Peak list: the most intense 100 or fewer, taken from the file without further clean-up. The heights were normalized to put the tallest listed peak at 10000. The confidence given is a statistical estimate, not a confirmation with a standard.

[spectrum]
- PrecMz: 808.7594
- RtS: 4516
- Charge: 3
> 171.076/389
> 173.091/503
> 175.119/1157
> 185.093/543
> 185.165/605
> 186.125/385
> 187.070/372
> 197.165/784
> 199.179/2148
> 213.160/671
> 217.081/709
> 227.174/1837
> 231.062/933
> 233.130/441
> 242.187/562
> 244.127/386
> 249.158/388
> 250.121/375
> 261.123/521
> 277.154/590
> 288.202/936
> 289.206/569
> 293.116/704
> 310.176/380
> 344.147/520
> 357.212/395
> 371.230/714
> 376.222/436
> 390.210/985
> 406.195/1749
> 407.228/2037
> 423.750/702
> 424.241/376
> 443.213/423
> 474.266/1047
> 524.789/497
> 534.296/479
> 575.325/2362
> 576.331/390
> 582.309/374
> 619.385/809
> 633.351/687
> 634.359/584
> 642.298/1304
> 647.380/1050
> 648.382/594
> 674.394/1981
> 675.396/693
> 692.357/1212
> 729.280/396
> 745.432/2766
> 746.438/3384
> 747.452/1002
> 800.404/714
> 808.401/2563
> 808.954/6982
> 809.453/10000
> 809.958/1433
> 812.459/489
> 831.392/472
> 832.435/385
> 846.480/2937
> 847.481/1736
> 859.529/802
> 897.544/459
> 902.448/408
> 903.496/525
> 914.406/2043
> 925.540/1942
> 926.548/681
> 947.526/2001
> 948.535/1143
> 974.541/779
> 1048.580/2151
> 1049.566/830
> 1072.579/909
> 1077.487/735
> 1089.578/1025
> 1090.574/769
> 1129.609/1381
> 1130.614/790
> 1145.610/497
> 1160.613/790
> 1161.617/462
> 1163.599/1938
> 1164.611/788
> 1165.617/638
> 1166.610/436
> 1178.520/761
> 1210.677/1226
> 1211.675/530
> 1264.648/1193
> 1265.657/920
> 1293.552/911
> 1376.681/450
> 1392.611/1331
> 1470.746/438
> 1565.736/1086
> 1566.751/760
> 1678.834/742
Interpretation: KIEYIVLDDATDTTTAVK(+57.02)NTR (fairly confident)
Intensity explained: 49%
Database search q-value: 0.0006
Protein match: ABC-type transporter, periplasmic component (Rmet_3513, Q1LHJ1)
Residues: 59-79
Peak labels:
175.119 → y1
390.210 → y3
575.325 → y4
674.394 → y5
745.432 → y6
846.480 → y7
423.750 → y7++
947.526 → y8
474.266 → y8++
1048.580 → y9
524.789 → y9++
1163.599 → y10
582.309 → y10++
1264.648 → y11
1565.736 → y14
1678.834 → y15
242.187 → b2
371.230 → b3
534.296 → b4
647.380 → b5
746.438 → b6
859.529 → b7
974.541 → b8
1089.578 → b9
1160.613 → b10
1376.681 → b12
1145.610 → y10-H2O
831.392 → y15-NH3++
619.385 → a5
173.091 → internal AT
185.165 → internal IV-CO
187.070 → internal DA
213.160 → internal IV
217.081 → internal TD
231.062 → internal DD
249.158 → internal YI-CO
277.154 → internal YI
293.116 → internal EY
344.147 → internal LDD
376.222 → internal YIV
406.195 → internal IEY
443.213 → internal VLDD
576.331 → y4 M+1
648.382 → b5 M+1
675.396 → y5 M+1
847.481 → y7 M+1
948.535 → y8 M+1
1090.574 → b9 M+1
1161.617 → b10 M+1
1164.611 → y10 M+1
1165.617 → y10 M+2
1166.610 → y10 M+3
1265.657 → y11 M+1
1566.751 → y14 M+1

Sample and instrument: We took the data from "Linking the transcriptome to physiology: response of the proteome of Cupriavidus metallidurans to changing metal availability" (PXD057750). The biological material was derived from Cupriavidus metallidurans CH34. Sample conditions: medium: Tris-buffered mineral salt medium with sodium gluconate. Digestion was done with trypsin. Instrument: Orbitrap Exploris 480, HCD.